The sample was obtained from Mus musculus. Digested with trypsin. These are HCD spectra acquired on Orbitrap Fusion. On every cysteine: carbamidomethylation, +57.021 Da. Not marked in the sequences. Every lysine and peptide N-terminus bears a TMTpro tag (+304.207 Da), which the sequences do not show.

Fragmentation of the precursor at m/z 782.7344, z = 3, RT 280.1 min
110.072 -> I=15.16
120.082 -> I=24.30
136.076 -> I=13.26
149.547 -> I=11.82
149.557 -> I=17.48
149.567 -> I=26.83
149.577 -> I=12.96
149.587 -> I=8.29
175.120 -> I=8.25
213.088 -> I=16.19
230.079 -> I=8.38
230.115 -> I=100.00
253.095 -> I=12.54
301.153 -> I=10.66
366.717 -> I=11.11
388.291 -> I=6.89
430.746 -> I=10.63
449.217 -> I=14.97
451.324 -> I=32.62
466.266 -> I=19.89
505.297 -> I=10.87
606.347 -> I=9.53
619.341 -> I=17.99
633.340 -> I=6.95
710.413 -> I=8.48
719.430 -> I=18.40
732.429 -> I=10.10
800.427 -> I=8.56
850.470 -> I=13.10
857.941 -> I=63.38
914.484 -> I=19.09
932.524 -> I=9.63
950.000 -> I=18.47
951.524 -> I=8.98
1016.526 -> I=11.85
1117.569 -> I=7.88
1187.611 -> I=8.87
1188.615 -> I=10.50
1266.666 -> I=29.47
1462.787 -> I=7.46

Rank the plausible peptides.
AETLMTVTDPVHDIAFAPN
Assignment confidence: high
Runners-up: none

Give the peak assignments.
110.072,imm H
120.082,imm F
213.088,y2-NH3
230.115,y2
253.095,int. HD
301.153,y3
449.217,int. DPVH
505.297,b2
606.347,b3
633.340,int. PVHDIA
719.430,b4
800.427,b12^2+
850.470,b5
857.941,b13^2+
914.484,b14^2+
950.000,b15^2+
951.524,b6
1266.666,b9
1462.787,b11

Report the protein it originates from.
Nucleoporin SEH1 (Seh1l, Q8R2U0), residues 212 to 230.

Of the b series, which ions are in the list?
b2, b3, b4, b5, b6, b9, b11, b12, b13, b14 and b15.

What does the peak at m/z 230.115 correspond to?
Ion y2 is the peak at m/z 230.115: the last 2 residues (PN), charge 1+.

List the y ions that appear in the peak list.
y2 and y3.